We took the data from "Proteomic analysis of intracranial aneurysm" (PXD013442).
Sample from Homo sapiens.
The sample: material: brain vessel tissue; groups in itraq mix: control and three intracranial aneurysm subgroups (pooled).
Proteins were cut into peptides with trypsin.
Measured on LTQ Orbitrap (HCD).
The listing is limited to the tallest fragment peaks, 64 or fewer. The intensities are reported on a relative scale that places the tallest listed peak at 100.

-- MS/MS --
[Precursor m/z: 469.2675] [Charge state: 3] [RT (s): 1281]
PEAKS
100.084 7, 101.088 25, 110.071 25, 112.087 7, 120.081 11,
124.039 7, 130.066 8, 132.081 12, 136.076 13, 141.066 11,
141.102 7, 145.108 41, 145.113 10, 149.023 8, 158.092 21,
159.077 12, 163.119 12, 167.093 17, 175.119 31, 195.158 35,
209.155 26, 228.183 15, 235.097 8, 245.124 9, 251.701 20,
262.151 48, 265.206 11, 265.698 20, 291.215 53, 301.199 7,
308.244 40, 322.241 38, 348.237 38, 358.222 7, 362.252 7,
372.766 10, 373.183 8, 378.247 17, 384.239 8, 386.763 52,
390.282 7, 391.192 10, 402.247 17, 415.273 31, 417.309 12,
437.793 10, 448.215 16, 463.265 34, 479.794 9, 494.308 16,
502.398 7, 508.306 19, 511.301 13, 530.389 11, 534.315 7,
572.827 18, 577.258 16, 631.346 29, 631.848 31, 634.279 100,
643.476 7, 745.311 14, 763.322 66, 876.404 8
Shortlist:
1. (itraq4)-K(itraq4)IIESDQER (99%)
Molecular formula: C54[13C]6H104N16[15N]2O20; Mass error: -0.7 ppm; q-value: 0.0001; Protein's organism: Homo sapiens; Neutral mass: 1404.781 Da; Residues whose order the peaks leave open: S5-E8
Peak labels: 112.087 Imm-R-NH3; 145.108 intact tag; 158.092 y1-NH3; 175.119 y1; 209.155 b1^2; 265.698 b2^2; 322.241 b3^2; 378.247 b4-NH3^2; 386.763 b4^2; 417.309 b1; 463.265 precursor-H2O^3; 502.398 a2; 530.389 b2; 634.279 y5; 643.476 b3; 745.311 y6-H2O; 763.322 y6; 876.404 y7